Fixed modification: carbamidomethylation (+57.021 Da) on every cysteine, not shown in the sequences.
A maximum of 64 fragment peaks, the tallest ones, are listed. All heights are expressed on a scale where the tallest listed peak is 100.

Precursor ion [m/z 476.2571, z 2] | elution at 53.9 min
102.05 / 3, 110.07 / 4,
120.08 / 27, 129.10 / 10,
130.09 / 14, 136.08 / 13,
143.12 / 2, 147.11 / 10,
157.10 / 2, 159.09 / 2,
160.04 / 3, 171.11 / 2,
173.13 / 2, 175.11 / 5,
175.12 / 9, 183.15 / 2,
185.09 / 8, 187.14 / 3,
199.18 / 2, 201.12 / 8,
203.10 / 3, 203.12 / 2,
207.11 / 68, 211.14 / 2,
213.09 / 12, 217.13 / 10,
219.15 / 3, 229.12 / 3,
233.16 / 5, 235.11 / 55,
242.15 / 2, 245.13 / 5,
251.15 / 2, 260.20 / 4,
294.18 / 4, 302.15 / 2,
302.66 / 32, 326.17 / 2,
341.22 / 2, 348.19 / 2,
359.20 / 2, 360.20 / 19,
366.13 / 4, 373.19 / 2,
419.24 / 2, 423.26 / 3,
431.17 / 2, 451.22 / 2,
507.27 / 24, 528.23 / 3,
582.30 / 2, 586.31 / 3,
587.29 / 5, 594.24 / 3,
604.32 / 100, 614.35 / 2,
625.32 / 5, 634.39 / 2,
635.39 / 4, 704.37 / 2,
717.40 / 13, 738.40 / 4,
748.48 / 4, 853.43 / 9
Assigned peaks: imm. F at 120.08, y1+ at 175.12, internal-LP-CO at 183.15, a2+ at 207.11, internal-LP at 211.14, internal-PF-CO at 217.13, b2+ at 235.11, internal-PF at 245.13, internal-PFG at 302.15, y6++ at 302.66, b3+ at 348.19, y7++ at 359.20, y4+ at 360.20, internal-PFGA at 373.19, y5+ at 507.27, y6-NH3+ at 587.29, y6+ at 604.32, y7+ at 717.40
Possible sequences:
#1 SFLPFGAGR: 99%
Modified residues: none | Chemical formula: C45H66N12O11 | Error: +2.4 ppm | Share of listed intensity explained: 66% | Protein match: Steroid 21-hydroxylase (LOC116305619, A0A6P8IWE2) | Precursor neutral mass: 950.500 Da | Stretches of unproven order: S1-F2, G6-G8

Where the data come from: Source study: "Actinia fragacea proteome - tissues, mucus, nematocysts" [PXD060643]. Species of origin: Actinia fragacea. Sample details: material: nematocysts; extract: SDT buffer protein extract, trypsin digest. Proteolysis: trypsin. Run on Q Exactive HF.